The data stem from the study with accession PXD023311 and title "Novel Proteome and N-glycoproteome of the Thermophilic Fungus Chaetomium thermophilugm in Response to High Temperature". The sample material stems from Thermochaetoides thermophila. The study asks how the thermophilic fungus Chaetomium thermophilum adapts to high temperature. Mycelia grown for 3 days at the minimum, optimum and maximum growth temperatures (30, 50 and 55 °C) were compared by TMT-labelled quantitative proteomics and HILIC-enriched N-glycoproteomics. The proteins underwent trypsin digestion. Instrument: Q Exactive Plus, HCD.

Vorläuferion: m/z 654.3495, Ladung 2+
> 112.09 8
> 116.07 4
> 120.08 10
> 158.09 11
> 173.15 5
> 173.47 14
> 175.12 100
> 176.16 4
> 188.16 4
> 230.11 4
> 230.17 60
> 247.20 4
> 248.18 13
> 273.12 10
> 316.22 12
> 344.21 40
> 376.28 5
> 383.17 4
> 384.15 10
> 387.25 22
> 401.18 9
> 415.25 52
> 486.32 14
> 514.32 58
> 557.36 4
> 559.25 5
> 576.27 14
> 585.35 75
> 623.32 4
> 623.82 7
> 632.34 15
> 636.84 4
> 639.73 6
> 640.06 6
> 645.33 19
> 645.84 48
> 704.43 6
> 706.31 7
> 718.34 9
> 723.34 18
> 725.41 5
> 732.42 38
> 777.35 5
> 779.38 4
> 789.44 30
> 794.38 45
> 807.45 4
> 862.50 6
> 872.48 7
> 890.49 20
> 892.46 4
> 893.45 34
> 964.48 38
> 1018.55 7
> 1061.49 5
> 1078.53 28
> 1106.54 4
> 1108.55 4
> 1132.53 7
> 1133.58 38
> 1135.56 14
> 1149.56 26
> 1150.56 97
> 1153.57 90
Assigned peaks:
y1+: 175.12
y5+: 576.27
y6+: 723.34
y7+: 794.38
y8+: 893.45
y9+: 964.48
b1+: 344.21
b2+: 415.25
b3+: 514.32
b4+: 585.35
b5+: 732.42
b6+: 789.44
b7+: 890.49
b8+: 1018.55
b9+: 1133.58
y1-NH3+: 158.09
y2-NH3+: 273.12
y3-NH3+: 401.18
y5-NH3+: 559.25
y6-NH3+: 706.31
y7-NH3+: 777.35
b7-H2O+: 872.48
a1+: 316.22
a2+: 387.25
a3+: 486.32
a4+: 557.36
a5+: 704.43
a7+: 862.50
precursor-NH3++: 645.84
int TQ: 230.11
R-NH3 immonium: 112.09
F immonium: 120.08
cleaved tag: 230.17
ID: [+229.1629]-NAVAFGTQDR (99%)
Modified residues: a TMT 6/10/11-plex tag on the N-terminus | Calculated monoisotopic mass: 1306.6833 Da | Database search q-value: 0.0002 | From protein: Mating factor A secretion protein STE6-like protein (CTHT_0025690, G0S617) | Location: 309-318 | Observed mass: 1306.684 Da